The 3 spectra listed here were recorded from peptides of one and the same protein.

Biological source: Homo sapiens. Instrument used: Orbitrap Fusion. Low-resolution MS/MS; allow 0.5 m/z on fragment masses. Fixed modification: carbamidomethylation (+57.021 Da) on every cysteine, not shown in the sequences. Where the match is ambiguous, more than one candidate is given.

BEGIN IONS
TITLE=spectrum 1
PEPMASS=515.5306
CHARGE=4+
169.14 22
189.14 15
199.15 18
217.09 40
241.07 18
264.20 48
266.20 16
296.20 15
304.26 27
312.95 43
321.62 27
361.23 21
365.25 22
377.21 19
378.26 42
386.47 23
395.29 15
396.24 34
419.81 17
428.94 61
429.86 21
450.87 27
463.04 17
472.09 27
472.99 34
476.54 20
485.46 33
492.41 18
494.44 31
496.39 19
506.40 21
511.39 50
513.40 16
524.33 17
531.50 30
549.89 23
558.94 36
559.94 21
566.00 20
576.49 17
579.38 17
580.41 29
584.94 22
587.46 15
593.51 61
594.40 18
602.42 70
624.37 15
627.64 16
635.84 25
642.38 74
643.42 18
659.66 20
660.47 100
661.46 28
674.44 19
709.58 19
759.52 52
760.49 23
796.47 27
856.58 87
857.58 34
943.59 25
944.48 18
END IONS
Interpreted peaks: 365.25: y3+ | 531.50: y4+ | 266.20: y4++ | 660.47: y5+ | 759.52: y6+ | 856.58: y7+ | 428.94: y7++ | 943.59: y8+ | 580.41: y10++ | 709.58: y12++ | 264.20: b2+ | 378.26: b3+ | 642.38: b5+ | 386.47: b6++ | 450.87: b7++ | 494.44: b8++ | 558.94: b9++ | 602.42: b10++ | 513.40: y4-H2O+ | 361.23: b3-NH3+ | 496.39: b4-H2O+ | 624.37: b5-H2O+ | 485.46: b8-H2O++ | 549.89: b9-H2O++ | 511.39: parent-H2O++++ | 661.46: y5+ 13C | 760.49: y6+ 13C | 857.58: y7+ 13C | 944.48: y8+ 13C
Peptide matches:
1. R(+10)PNK(+8)QEESESPVER(+10)PLK(+8) [near certain, 99%]

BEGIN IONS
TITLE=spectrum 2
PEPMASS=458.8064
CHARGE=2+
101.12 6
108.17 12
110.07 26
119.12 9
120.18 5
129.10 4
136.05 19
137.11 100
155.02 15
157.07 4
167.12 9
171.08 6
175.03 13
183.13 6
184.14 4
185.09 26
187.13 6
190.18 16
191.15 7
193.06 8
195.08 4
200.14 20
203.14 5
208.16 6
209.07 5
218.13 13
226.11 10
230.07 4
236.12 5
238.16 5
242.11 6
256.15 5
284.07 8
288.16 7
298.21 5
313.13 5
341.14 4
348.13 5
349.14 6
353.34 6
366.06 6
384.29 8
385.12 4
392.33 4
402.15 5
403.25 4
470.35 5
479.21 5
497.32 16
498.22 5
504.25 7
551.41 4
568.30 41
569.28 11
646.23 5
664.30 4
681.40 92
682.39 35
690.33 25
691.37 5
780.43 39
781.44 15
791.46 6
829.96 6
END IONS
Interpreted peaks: 185.09: y1+ | 256.15: y2+ | 384.29: y3+ | 497.32: y4+ | 568.30: y5+ | 681.40: y6+ | 341.14: y6++ | 780.43: y7+ | 236.12: b2+ | 349.14: b3+ | 167.12: y1-H2O+ | 238.16: y2-H2O+ | 218.13: b2-H2O+ | 208.16: a2+ | 498.22: y4+ 13C | 569.28: y5+ 13C | 682.39: y6+ 13C | 781.44: y7+ 13C
Peptide matches:
1. K(+8)VLALQAR(+10) [near certain, 99%]

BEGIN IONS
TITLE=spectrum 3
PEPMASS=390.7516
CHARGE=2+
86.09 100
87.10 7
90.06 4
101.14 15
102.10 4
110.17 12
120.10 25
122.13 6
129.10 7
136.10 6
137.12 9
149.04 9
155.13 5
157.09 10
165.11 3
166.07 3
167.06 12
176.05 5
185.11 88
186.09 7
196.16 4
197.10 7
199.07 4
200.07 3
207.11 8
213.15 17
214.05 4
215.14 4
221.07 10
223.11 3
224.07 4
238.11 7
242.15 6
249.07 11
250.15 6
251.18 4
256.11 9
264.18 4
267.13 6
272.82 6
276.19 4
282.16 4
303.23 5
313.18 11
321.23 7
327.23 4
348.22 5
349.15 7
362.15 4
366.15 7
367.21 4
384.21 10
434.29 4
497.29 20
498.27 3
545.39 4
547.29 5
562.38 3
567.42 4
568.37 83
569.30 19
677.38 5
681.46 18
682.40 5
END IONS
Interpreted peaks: 256.11: y2+ | 384.21: y3+ | 497.29: y4+ | 249.07: y4++ | 568.37: y5+ | 681.46: y6+ | 213.15: b2+ | 167.06: y1-H2O+ | 238.11: y2-H2O+ | 185.11: y1+ or a2+ | 86.09: Imm-L/I | 498.27: y4+ 13C | 569.30: y5+ 13C | 682.40: y6+ 13C
Peptide matches:
1. VLALQAR(+10) [near certain, 99%]

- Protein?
  SRSF protein kinase 1 (SRPK1, Q96SB4).

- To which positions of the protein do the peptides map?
  KVLALQAR (4-11), VLALQAR (5-11), RPNKQEESESPVERPLK (302-318).

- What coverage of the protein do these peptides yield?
  Out of 655 residues, 25; that is 4%.